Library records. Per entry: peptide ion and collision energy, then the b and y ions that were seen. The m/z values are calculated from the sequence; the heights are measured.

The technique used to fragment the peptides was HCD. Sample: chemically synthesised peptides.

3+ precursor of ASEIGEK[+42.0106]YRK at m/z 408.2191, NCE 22
159.08	15 (b2+)
288.12	3 (b3+)
318.70	2 (y4++)
383.22	1 (y5++)
411.73	33 (y6++)
466.28	2 (y3+)
468.27	48 (y7++)
532.79	88 (y8++)
576.31	100 (y9++)
636.38	2 (y4+)
822.45	9 (y6+)
935.53	1 (y7+)

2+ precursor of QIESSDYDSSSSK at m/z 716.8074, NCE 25
147.11	10 (y1+)
234.14	10 (y2+)
242.15	36 (b2+)
321.18	12 (y3+)
371.19	13 (b3+)
408.21	11 (y4+)
458.22	3 (b4+)
488.20	3 (y9++)
495.24	24 (y5+)
531.71	9 (y10++)
596.24	9 (y11++)
610.27	35 (y6+)
773.33	33 (y7+)
888.36	44 (y8+)
975.39	52 (y9+)
1062.42	75 (y10+)
1191.46	100 (y11+)
1304.55	3 (y12+)

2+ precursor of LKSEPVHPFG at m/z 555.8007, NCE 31
223.11	11 (y2+)
242.19	27 (b2+)
320.16	64 (y3+)
327.17	3 (y6++)
329.22	5 (b3+)
396.22	4 (b7++)
457.22	15 (y4+)
499.26	26 (y9++)
653.34	48 (y6+)
782.38	8 (y7+)
791.44	25 (b7+)
869.42	100 (y8+)
997.51	6 (y9+)

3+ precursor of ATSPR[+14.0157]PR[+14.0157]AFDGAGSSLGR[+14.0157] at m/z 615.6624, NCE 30
173.09	7 (b2+)
189.13	14 (y1+)
246.16	1 (y2+)
359.24	2 (y3+)
397.74	4 (b7++)
446.27	5 (y4+)
506.79	1 (b9++)
527.29	2 (b5+)
533.30	5 (y5+)
564.30	100 (b10++)
590.33	19 (y6+)
592.81	2 (b11++)
659.85	18 (y13++)
661.36	6 (y7+)
700.36	2 (b14++)
718.38	64 (y8+)
743.87	8 (b15++)
800.42	10 (b16++)
828.93	25 (b17++)
833.41	7 (y9+)
980.48	2 (y10+)
1051.52	2 (y11+)

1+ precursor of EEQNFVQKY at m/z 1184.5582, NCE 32
182.08	3 (y1+)
259.09	8 (b2+)
310.18	38 (y2+)
387.15	27 (b3+)
438.23	20 (y3+)
501.19	45 (b4+)
537.30	22 (y4+)
648.26	100 (b5+)
684.37	9 (y5+)
747.33	33 (b6+)
798.41	10 (y6+)
875.39	11 (b7+)
926.47	12 (y7+)
1003.48	4 (b8+)

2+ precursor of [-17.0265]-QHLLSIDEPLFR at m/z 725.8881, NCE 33
175.12	6 (y1+)
249.10	100 (b2+)
322.19	2 (y2+)
362.18	96 (b3+)
475.27	18 (b4+)
532.32	27 (y4+)
545.30	3 (y9++)
562.30	9 (b5+)
661.37	30 (y5+)
776.39	28 (y6+)
790.41	3 (b7+)
889.48	20 (y7+)
919.45	2 (b8+)
976.51	68 (y8+)
1089.59	35 (y9+)
1202.68	14 (y10+)

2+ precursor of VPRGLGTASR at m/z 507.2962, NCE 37
175.12	100 (y1+)
197.13	7 (b2+)
353.23	19 (b3+)
409.24	23 (y8++)
434.24	5 (y4+)
457.76	59 (y9++)
491.26	23 (y5+)
523.34	6 (b5+)
580.36	10 (b6+)
604.34	11 (y6+)
661.36	94 (y7+)
681.40	14 (b7+)
752.44	26 (b8+)
839.47	23 (b9+)

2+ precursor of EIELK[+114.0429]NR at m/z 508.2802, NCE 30
175.12	20 (y1+)
243.13	14 (b2+)
289.16	41 (y2+)
322.70	12 (y4++)
372.18	9 (b3+)
387.22	4 (y5++)
443.76	7 (y6++)
485.26	6 (b4+)
531.30	71 (y3+)
644.38	63 (y4+)
773.43	100 (y5+)
886.51	3 (y6+)

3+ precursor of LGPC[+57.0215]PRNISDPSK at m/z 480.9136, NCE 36
147.11	26 (y1+)
171.11	10 (b2+)
234.14	33 (y2+)
331.20	100 (y3+)
446.22	2 (y4+)
507.27	11 (y9++)
533.26	3 (y5+)
587.29	9 (y10++)
635.81	8 (y11++)
664.32	18 (y12++)
795.39	2 (b7+)
995.51	1 (b9+)
1013.54	4 (y9+)